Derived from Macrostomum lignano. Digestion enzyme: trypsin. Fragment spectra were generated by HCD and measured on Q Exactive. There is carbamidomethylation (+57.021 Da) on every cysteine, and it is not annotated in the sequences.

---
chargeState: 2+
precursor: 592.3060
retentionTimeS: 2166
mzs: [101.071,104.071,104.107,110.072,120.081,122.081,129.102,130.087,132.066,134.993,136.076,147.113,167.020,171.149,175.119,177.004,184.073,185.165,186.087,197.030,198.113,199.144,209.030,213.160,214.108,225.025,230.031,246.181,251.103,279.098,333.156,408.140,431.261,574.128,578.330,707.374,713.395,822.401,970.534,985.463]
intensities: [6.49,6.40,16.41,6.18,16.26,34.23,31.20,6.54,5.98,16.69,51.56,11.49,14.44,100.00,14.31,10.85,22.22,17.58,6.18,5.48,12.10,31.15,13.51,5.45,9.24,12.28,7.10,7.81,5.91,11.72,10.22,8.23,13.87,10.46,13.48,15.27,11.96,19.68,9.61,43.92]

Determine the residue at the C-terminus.
Lysine, i.e. K.

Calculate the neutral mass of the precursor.
It comes to 1182.597 Da, via (m/z − 1.00728) × 2.

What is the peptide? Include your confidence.
VVYDEFGQVK
Reliability: 99%

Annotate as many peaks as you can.
147.113 y1+ +K, 246.181 y2+ +V, 431.261 y4+ +GQ, 578.330 y5+ +F, 707.374 y6+ +E, 822.401 y7+ +D, 985.463 y8+ +Y, 199.144 b2+ +VV, 129.102 y1-H2O+, 130.087 y1-NH3+, 171.149 a2+, 186.087 int GQ, 251.103 int YD-CO, 279.098 int YD, 333.156 int FGQ, 408.140 int YDE, 101.071 immonium Q, 120.081 immonium F, 136.076 immonium Y

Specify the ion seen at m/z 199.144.
Ion b2+ is the peak at m/z 199.144: the first 2 residues (VV), charge 1+.